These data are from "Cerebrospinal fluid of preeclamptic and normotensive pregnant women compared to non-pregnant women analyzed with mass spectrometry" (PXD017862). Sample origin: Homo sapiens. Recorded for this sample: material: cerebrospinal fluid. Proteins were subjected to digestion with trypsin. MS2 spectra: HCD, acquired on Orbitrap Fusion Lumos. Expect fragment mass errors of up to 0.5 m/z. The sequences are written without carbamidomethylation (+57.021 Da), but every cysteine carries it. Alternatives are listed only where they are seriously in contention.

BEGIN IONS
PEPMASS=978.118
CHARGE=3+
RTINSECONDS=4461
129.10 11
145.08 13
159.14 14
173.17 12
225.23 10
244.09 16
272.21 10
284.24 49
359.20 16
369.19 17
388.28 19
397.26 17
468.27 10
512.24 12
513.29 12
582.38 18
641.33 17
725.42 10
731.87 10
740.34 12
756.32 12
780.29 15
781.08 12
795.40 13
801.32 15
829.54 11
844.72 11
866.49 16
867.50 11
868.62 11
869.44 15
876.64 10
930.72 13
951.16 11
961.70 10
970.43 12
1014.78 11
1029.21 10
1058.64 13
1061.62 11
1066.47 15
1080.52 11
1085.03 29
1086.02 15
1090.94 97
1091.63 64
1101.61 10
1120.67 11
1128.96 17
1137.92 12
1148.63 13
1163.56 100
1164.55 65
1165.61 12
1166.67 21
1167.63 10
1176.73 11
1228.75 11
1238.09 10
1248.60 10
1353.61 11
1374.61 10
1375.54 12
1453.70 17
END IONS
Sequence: unknown